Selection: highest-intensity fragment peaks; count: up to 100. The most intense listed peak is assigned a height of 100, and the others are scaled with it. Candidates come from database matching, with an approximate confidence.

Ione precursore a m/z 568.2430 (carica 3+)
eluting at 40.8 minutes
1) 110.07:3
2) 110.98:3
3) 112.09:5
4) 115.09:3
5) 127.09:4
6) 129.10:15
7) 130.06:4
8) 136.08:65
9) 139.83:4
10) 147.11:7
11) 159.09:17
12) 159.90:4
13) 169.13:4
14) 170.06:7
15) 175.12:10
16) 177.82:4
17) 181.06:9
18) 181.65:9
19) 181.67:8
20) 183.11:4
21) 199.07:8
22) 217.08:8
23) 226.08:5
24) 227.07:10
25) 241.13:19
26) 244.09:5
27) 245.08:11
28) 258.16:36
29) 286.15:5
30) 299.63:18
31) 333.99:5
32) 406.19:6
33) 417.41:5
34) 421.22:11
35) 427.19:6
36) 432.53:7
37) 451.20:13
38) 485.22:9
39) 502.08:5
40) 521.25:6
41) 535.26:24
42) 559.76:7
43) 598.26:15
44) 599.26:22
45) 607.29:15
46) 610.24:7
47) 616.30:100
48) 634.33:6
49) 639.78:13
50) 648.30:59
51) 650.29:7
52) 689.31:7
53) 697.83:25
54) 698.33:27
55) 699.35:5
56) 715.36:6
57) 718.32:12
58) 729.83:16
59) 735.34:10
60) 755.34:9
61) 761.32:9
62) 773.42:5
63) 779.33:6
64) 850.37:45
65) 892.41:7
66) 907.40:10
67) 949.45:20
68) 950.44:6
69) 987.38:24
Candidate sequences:
* EDYPNRDDVNYM[Oxidation]R (0.99)
Modified residues: oxidation on M12 | Molecular formula: C70H103N21O27S | Precursor error: +1.1 ppm | Bond coverage: 6 of 12 | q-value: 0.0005 | Protein's organism: Mycobacterium tuberculosis | Observed mass: 1701.707 Da
Assigned peaks: {"Imm-R-NH3": 112.09, "Imm-Y": 136.08, "y1": 175.12, "a2": 217.08, "b2-H2O": 227.07, "b2": 245.08, "y3-CH4SO": 421.22, "y10³⁺": 432.53, "y3": 485.22, "y4-CH4SO": 535.26, "int(PNRDD)": 598.26, "y4": 599.26, "y10-CH4SO²⁺": 616.30, "y5-CH4SO": 634.33, "y10-NH3²⁺": 639.78, "y10²⁺": 648.30, "y11-CH4SO²⁺": 697.83, "y5": 698.33, "y11²⁺": 729.83, "b8-H2O": 987.38}

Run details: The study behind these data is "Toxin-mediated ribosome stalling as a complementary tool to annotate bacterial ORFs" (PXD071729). Sample species: Mycobacterium tuberculosis H37Rv. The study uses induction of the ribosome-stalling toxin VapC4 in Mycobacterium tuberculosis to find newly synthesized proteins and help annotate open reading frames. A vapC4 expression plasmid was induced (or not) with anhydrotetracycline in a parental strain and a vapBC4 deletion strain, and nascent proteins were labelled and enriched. Digested with trypsin. The instrument used was Orbitrap Eclipse.